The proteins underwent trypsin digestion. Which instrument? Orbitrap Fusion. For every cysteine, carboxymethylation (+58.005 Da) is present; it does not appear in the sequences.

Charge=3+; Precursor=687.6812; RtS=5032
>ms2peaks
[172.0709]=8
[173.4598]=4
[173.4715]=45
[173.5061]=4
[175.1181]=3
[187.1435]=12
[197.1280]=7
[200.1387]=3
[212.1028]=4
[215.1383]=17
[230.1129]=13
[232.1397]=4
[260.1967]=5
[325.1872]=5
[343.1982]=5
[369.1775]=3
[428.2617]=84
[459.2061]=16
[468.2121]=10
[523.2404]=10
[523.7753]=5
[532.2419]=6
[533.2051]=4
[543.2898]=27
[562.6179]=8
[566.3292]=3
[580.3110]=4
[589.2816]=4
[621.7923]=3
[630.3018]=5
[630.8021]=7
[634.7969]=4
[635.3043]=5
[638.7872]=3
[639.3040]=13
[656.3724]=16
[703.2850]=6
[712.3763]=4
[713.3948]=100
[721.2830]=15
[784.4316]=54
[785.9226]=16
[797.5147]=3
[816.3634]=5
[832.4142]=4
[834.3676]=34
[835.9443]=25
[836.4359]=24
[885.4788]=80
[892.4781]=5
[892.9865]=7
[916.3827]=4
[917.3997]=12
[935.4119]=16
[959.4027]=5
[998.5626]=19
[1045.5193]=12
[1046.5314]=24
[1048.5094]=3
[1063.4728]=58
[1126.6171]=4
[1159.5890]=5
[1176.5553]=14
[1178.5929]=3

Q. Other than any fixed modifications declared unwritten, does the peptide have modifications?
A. No modifications to list.

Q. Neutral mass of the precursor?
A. By the relation M = (m/z − 1.00728) × 3, M is 2060.022 Da.

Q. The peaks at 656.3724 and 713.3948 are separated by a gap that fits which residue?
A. Measured gap 57.0224 versus residue mass 57.0215: a match to glycine (G).

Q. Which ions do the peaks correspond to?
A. 175.1181 is y1 +R, 232.1397 is y2 +G, 428.2617 is y4 +PV, 543.2898 is y5 +D, 656.3724 is y6 +L, 713.3948 is y7 +G, 784.4316 is y8 +A, 885.4788 is y9 +T, 998.5626 is y10 +I, 1126.6171 is y11 +Q, 200.1387 is b2 +KA, 533.2051 is b5 +CGD, 721.2830 is b7 +ST, 834.3676 is b8 +L, 935.4119 is b9 +T, 468.2121 is b9 2+, 1063.4728 is b10 +Q, 532.2419 is b10 2+, 1176.5553 is b11 +I, 639.3040 is b12 2+ +T, 816.3634 is b8-H2O, 917.3997 is b9-H2O, 459.2061 is b9-H2O 2+, 523.2404 is b10-H2O 2+, 630.3018 is b12-H2O 2+, 187.1435 is TL-CO internal, 197.1280 is PV internal, 212.1028 is TQ-H2O internal, 215.1383 is TL internal, 230.1129 is TQ internal, 325.1872 is LTQ-H2O internal, 343.1982 is LTQ internal, 369.1775 is DPVG internal, 630.8021 is b12-H2O 2+ M+1

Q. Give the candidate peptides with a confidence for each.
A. KACGDSTLTQITAGLDPVGR, 99%

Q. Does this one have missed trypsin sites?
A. 1, C-terminal to K1.